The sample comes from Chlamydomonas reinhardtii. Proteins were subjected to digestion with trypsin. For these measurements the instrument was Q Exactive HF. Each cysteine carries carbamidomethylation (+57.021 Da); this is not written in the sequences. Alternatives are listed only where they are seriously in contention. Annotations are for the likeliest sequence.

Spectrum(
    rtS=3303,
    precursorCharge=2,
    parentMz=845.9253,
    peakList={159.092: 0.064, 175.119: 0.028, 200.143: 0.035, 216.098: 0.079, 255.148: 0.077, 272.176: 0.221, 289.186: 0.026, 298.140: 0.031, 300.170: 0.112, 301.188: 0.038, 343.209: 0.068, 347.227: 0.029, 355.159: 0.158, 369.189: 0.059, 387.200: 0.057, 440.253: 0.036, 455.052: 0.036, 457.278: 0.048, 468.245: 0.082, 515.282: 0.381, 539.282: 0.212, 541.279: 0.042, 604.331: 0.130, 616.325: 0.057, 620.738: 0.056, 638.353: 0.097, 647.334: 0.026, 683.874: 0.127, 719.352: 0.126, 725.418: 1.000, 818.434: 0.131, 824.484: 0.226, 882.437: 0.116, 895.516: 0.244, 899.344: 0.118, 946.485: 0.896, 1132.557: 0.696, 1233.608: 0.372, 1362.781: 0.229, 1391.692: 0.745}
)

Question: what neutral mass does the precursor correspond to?
1689.836 Da [(m/z − 1.00728) × 2].

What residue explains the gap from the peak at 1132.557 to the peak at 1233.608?
A residue mass of 101.048, that of threonine (T), matches the observed gap of 101.051.

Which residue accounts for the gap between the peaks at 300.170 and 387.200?
Difference 87.030, in line with serine (S) (residue mass 87.032).

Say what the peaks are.
mz,ion
159.092,imm. W
272.176,a2
300.170,b2
347.227,y3
369.189,b3-H2O
387.200,b3
457.278,y4-H2O
541.279,b5-H2O
604.331,y5
719.352,y6
818.434,y7
946.485,y9
1132.557,y10
1233.608,y11
1391.692,y13

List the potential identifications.
WLSATWGAVDEQTVK (prob. 99%)